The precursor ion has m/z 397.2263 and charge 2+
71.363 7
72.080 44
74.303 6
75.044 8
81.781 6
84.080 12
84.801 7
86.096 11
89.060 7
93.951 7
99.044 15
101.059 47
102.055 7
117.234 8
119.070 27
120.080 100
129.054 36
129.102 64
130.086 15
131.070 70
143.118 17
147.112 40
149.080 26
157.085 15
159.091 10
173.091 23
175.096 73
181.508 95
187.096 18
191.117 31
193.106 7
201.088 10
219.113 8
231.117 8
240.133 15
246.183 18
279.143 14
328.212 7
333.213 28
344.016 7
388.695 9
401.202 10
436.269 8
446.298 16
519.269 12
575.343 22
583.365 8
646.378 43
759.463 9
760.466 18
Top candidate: FAELSVK
Confidence in the match: near certain, 99%
Chemical formula: C37H60N8O11
Mass error: -0.1 ppm
Intensity explained: 42%
Cleavages seen: 6 of 6
Protein: Mitochondrial 10-formyltetrahydrofolate dehydrogenase (ALDH1L2, Q3SY69)
Precursor neutral mass: 792.438 Da
Interpreted peaks: 147.112 is y1+ | 246.183 is y2+ | 333.213 is y3+ | 446.298 is y4+ | 575.343 is y5+ | 646.378 is y6+ | 219.113 is b2+ | 129.102 is y1-H2O+ | 130.086 is y1-NH3+ | 191.117 is a2+ | 401.202 is internal-AELS | 72.080 is immonium V | 84.080 is immonium K-NH3 | 86.096 is immonium L/I | 102.055 is immonium E | 120.080 is immonium F

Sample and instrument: The origin of the sample is Homo sapiens. Recorded for this sample: strain: HEK293T; material: cells; genotype: overexpression of FLAG-tagged LARS; extract: anti-FLAG affinity purification, in-gel digest of LARS band. Protease: trypsin. Instrument of acquisition: Orbitrap Eclipse.